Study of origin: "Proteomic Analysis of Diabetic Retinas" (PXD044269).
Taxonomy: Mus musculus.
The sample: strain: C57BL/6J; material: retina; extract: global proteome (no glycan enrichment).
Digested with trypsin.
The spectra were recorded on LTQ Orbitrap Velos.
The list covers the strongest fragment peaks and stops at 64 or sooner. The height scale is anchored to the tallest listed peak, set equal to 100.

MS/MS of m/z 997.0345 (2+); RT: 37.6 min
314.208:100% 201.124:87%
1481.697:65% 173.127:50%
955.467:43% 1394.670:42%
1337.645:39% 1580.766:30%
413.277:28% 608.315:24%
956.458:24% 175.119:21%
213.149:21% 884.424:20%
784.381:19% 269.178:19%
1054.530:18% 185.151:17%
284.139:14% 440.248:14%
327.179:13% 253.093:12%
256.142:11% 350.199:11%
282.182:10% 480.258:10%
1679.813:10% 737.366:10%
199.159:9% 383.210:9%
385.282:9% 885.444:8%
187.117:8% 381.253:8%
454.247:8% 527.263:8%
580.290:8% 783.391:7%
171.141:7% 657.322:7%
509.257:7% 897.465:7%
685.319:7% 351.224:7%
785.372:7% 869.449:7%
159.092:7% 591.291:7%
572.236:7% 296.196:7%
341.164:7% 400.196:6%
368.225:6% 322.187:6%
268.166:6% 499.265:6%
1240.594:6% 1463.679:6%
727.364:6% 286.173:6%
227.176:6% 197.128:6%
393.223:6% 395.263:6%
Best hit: SLIVVSGPWVAFEQSAFR
Confidence: 0.99
Modifications: none
Theoretical neutral mass: 1992.0469 Da
Error: +3.8 ppm
Share of listed intensity explained: 68%
Bond coverage: 16 of 17
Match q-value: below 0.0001
From protein: Beta-crystallin B1 (Crybb1, Q9WVJ5)
Location: 91-108
Organism: Mus musculus
Residues the ladder does not order: S1-L2
Fragment annotation: 314.208 [b3], 201.124 [b2], 1481.697 [y13], 173.127 [a2], 955.467 [y8], 1394.670 [y12], 1337.645 [y11], 1580.766 [y14], 413.277 [b4], 608.315 [y5], 175.119 [y1], 884.424 [y7], 1054.530 [y9], 284.139 [int PW], 256.142 [int PW-28], 480.258 [y4], 737.366 [y6], 383.210 [int PWV], 385.282 [a4], 454.247 [int PWVA], 159.092 [imm(W)], 591.291 [y5-17], 296.196 [b3-18], 322.187 [y2], 268.166 [int VVS-18], 1240.594 [y10], 1463.679 [y13-18], 286.173 [int VVS], 227.176 [int LI], 393.223 [y3], 395.263 [b4-18]